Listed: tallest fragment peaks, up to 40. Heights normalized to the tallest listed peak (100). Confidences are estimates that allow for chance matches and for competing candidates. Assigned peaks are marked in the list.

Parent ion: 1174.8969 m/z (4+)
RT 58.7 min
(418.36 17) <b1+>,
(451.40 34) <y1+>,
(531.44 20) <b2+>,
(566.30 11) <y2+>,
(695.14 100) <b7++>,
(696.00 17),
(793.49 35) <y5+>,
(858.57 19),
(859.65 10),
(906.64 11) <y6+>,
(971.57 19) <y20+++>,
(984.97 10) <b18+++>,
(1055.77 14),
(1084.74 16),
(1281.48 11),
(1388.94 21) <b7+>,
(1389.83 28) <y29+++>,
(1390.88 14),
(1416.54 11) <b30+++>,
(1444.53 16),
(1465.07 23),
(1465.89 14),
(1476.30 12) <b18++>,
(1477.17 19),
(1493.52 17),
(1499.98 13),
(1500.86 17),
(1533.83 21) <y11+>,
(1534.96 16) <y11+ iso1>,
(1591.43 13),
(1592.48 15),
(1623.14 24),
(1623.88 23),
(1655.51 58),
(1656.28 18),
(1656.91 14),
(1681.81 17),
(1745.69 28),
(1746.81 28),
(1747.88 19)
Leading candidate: (+304.21)-ILPNK(+304.21)VDPLVSLM(+31.99)MVEK(+304.21)VPDSTYEM(+15.99)IGGLDK(+304.21)
Est. probability: 0.15
Lower-ranked matches: (+304.21)-ILPNK(+304.21)VDPLVSLMM(+31.99)VEK(+304.21)VPDSTYEM(+15.99)IGGLDK(+304.21) [0.15]
Precursor neutral mass: 4695.558 Da

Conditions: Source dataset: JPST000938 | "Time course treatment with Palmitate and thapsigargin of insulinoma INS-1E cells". The biological material was derived from Rattus rattus. Conditions of this sample: material: INS-1E insulinoma cells; strain: INS-1E. Enzyme used for proteolysis: trypsin. Setup: LTQ Orbitrap Velos, CID. Fragments were measured at unit resolution, so match them within 0.5 m/z.